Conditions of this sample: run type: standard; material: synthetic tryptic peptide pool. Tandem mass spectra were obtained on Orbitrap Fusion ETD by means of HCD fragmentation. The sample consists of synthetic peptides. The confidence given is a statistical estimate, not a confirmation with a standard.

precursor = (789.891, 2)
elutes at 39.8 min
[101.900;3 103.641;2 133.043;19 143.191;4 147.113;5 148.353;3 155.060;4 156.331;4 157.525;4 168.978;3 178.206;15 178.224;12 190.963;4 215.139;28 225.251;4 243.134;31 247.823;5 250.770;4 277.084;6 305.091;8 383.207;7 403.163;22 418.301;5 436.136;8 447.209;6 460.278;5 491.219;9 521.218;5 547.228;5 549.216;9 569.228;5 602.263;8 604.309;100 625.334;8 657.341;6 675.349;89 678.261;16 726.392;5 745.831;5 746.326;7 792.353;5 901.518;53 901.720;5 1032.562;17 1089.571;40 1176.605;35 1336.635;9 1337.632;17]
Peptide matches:
  LEC[+57.0215]SGMIIAPC[+57.0215]SLK [99%]
Modifications: carbamidomethylation on C3 and carbamidomethylation on C11 | Chemical formula: C66H115N17O21S3 | Calculated monoisotopic mass: 1577.7616 Da | Explained intensity: 71% | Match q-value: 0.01 | Measured neutral mass: 1577.767 Da
Explained peaks: {"133.04": "immonium C(cam)", "147.11": "y1", "215.14": "a2", "243.13": "b2", "305.09": "internal C[+57.0215]SG", "403.16": "b3", "547.23": "b5", "604.31": "y5", "657.34": "y6-H2O", "675.35": "y6", "678.26": "b6", "901.52": "y8", "1032.56": "y9", "1089.57": "y10", "1176.61": "y11", "1336.64": "y12"}